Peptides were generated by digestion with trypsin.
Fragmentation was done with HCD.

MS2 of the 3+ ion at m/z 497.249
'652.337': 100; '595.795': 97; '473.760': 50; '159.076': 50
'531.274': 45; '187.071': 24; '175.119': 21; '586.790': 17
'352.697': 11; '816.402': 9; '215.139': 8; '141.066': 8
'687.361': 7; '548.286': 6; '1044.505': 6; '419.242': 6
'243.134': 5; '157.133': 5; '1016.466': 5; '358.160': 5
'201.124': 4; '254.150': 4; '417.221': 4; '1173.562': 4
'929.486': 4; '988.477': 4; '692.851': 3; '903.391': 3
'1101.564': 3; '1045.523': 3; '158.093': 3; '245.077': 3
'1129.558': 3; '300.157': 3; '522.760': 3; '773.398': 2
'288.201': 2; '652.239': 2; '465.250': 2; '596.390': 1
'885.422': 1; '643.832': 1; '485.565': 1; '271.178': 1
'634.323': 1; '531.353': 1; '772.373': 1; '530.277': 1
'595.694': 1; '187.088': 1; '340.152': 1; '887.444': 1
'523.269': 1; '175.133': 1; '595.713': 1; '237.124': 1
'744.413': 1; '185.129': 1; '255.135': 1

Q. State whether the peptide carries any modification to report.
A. No, nothing to report.

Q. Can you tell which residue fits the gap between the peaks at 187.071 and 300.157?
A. gap=113.086; residue=leucine or isoleucine (L/I); residue mass=113.084

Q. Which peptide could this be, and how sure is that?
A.
1) DALEDLEREMIR, probability 0.99

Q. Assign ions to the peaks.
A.
y10^2	652.337
y9^2	595.795
y7^2	473.760
a2	159.076
y8^2	531.274
b2	187.071
y1	175.119
y9-18^2	586.790
y5^2	352.697
y6-17	816.402
int LE-28	215.139
y5-17	687.361
y4	548.286
y8-17	1044.505
y3	419.242
int LE	243.134
int AL-28	157.133
int LED	358.160
y6^2	417.221
y9-17	1173.562
y7-17	929.486
y1-17	158.093
int ED	245.077
b3	300.157
y8-17^2	522.760
y2	288.201
y7-17^2	465.250
y2-17	271.178
y4-18	530.277
int LED-18	340.152
int AL	185.129

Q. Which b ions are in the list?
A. b2 and b3.

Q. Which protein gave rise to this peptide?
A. Nitrogen fixation protein NifA (AZI86_05865, A0A150WQ67, Bdellovibrio bacteriovorus), residues 467 to 478; number of other genes with the same peptide: 3.